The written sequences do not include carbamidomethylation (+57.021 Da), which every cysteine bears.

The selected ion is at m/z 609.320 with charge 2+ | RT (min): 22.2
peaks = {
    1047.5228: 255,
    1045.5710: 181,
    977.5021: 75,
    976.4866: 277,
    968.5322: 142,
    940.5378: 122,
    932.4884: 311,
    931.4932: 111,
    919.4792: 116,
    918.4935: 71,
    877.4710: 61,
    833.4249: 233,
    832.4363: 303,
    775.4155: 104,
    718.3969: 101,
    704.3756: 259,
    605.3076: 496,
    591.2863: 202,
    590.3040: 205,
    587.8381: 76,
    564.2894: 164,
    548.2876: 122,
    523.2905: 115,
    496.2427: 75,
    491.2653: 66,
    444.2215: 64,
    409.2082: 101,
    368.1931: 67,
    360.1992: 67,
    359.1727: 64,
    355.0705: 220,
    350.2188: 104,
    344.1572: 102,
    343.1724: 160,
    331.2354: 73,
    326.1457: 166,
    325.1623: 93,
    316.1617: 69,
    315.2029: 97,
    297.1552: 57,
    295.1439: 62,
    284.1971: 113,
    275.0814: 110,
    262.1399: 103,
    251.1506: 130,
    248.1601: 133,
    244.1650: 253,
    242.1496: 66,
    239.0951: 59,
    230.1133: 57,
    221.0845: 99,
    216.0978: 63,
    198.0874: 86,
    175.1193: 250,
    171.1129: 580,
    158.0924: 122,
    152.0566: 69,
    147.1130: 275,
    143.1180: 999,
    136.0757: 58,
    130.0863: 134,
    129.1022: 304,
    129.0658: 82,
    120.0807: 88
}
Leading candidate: AVAGSGAVGGCLAK
ID confidence: very high, 99%
Lower-ranked matches: none
PTMs: only the fixed ones | Chemical formula: C50H88N16O17S | Theoretical neutral mass: 1216.6234 Da | Share of listed intensity explained: 47% | Backbone bonds with an ion: 10 of 13 | Measured neutral mass: 1216.625 Da | Order not fixed by the main ion series: A1-V2, G4-S5, L12-A13
Interpreted peaks: 129.07 -> internal AG; 129.10 -> y1-H2O; 130.09 -> y1-NH3; 143.12 -> a2; 147.11 -> y1; 171.11 -> b2; 198.09 -> internal AGS-H2O; 216.10 -> internal AGS; 242.15 -> b3; 275.08 -> internal GGC; 331.24 -> y3; 368.19 -> b5-H2O; 491.27 -> y4; 548.29 -> y5; 605.31 -> y6; 704.38 -> y7; 775.42 -> y8; 832.44 -> y9; 976.49 -> y11; 1047.52 -> y12

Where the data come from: The sample under study is from Homo sapiens. Sample details: clinical group: histologically normal; time: adult; material: monocytes; extract: basic reversed-phase peptide fractionation; method: basic reversed-phase fractionation, LTQ Orbitrap Elite; fraction: 18. Fragmented using HCD.